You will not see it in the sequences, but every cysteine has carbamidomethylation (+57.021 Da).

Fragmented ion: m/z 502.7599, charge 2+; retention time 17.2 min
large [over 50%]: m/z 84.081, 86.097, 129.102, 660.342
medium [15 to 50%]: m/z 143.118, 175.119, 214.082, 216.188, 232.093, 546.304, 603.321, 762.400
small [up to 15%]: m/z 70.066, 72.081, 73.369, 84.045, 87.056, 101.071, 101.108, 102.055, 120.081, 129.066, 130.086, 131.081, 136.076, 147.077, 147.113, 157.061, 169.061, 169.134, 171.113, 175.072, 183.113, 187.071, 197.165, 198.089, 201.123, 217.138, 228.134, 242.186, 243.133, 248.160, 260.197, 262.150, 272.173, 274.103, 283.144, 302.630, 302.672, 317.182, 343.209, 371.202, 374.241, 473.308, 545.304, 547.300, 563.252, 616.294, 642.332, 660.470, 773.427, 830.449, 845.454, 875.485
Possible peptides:
#1 SSGLGGGGGLSR	99%
Modified residues: none
Molecular formula: C39H69N15O16
Calculated mass: 1003.5047 Da
Share of listed intensity explained: 52%
Bond coverage: 7 of 11
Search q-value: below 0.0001
Organism: Echinococcus multilocularis
Labelled peaks:
86.097: immonium L/I
143.118: GL-CO internal
147.077: a2
157.061: b2-H2O
171.113: GL internal
175.072: b2
175.119: y1
183.113: LS-H2O internal
201.123: LS internal
214.082: b3-H2O
228.134: GLG internal
232.093: b3
262.150: y2
546.304: y6
603.321: y7
642.332: y8-H2O
660.342: y8
773.427: y9
830.449: y10
Probable co-eluting peptide: KLSSDVNLK [z=2] - y1 147.113, b2 242.186, y2 260.197, y3 374.241, y4 473.308, y7 762.400, y8 875.485

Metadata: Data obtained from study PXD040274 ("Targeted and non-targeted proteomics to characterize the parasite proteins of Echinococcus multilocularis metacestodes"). Organism: Echinococcus multilocularis. Experimental condition: material: metacestode vesicle tissue; method: nanoLC C18, Q Exactive, data-dependent label-free. Protein digestion was performed with trypsin. Fragmented by HCD.